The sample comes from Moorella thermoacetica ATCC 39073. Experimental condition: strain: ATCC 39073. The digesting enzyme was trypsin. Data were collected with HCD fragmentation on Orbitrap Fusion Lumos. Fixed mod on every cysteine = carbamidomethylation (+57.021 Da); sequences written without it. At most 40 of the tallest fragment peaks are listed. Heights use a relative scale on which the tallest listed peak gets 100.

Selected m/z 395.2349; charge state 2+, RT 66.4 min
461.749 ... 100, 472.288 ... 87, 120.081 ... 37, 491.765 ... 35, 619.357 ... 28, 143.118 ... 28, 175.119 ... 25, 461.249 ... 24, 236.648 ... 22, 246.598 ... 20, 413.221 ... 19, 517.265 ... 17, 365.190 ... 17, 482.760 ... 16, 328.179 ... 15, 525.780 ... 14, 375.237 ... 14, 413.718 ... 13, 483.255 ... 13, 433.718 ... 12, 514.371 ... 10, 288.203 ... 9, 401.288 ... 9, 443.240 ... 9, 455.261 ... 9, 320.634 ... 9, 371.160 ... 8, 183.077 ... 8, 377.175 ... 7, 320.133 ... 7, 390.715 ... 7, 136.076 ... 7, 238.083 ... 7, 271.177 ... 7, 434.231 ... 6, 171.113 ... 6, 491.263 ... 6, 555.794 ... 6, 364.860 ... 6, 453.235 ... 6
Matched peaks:
175.119  y1 +R
288.203  y2 +L
375.237  y3 +S
472.288  y4 +P
236.648  y4 2+
619.357  y5 +F
171.113  b2 +GL
271.177  y2-NH3
455.261  y4-NH3
143.118  a2
120.081  F immonium
Interpretation: GLFPSLR (prob. 0.99)
Modifications: none | Chemical formula: C37H60N10O9 | Precursor mass error: +1.0 ppm | Share of listed intensity explained: 39% | Bond coverage: 5 of 6 | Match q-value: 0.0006 | Precursor neutral mass: 788.455 Da